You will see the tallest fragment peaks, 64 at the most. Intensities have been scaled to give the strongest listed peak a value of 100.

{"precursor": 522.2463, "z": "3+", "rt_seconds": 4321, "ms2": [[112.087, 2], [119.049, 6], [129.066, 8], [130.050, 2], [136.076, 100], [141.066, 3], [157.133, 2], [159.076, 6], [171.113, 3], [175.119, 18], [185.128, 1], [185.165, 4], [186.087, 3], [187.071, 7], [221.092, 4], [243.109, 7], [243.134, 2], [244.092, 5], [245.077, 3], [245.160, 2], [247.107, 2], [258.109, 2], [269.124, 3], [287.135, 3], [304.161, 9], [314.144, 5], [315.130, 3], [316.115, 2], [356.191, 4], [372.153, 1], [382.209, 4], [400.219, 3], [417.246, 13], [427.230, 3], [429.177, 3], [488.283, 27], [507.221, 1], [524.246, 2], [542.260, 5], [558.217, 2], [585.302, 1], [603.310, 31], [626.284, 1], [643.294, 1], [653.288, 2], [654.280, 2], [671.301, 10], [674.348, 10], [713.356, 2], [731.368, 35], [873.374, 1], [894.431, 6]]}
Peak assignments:
175.119,y1+ +R
304.161,y2+ +E
417.246,y3+ +L
488.283,y4+ +A
603.310,y5+ +D
674.348,y6+ +A
731.368,y7+ +G
894.431,y8+ +Y
171.113,b2+ +IG
356.191,b4+ +GQ
427.230,b5+ +A
542.260,b6+ +D
671.301,b7+ +E
287.135,y2-NH3+
400.219,y3-NH3+
585.302,y5-H2O+
713.356,y7-H2O+
524.246,b6-H2O+
653.288,b7-H2O+
873.374,b9-H2O+
129.066,int GA
157.133,int AL-CO
159.076,int AD-CO
185.128,int AL
186.087,int GQ
187.071,int AD
221.092,int YG
243.109,int GGQ
243.134,int LE
244.092,int GAD
245.077,int DE
258.109,int ADA
314.144,int GGQA
315.130,int QAD
316.115,int ADE
372.153,int GQAD
112.087,imm. R-NH3
136.076,imm. Y
Putative peptide: IGGQADEYGADALER
How sure: 0.99
Other possibilities: none in contention
Modified residues: none | Chemical formula: C65H101N19O26 | Calculated monoisotopic mass: 1563.7165 Da | Error: +0.4 ppm | Matched intensity: 91% | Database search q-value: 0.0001 | Measured neutral mass: 1563.717 Da | Order not shown by the fragments: I1-G2, G3-Q4

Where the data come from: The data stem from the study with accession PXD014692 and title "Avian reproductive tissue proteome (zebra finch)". Organism of origin: Taeniopygia guttata. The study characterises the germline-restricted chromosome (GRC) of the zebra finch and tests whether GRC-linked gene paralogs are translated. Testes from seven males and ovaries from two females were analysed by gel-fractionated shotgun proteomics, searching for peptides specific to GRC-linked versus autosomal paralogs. Protein digestion was performed with trypsin. The spectra come from Q Exactive, and fragmentation was by HCD.